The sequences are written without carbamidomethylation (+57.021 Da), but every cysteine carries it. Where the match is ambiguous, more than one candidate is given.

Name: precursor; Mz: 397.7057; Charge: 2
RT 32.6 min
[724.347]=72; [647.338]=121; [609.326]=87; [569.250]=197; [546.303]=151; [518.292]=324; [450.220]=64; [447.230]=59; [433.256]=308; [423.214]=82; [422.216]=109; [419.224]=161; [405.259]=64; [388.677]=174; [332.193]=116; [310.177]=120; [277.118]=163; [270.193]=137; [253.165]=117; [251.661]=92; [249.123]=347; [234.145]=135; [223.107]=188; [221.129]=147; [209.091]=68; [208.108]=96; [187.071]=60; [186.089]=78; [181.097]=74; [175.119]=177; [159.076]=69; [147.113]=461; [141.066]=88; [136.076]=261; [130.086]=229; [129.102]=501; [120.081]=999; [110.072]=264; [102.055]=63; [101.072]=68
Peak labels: 147.113 y1; 332.193 y3; 419.224 y4; 518.292 y5; 647.338 y6; 277.118 b2; 129.102 y1-H2O; 130.086 y1-NH3; 249.123 a2; 186.089 int GQ; 101.072 Imm-Q; 102.055 Imm-E; 120.081 Imm-F
Possible sequences:
  FEVSGQK	high
Molecular formula: C35H55N9O12
Mass error: -0.2 ppm
Share of listed intensity explained: 51%
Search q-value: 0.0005
Organism: Mus musculus
Observed mass: 793.397 Da

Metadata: The specimen is from Mus musculus. Sample conditions: genotype: wild type; material: kidney; extract: integral membrane fraction (carbonate-extracted); time: adult. Protease for the digest: trypsin.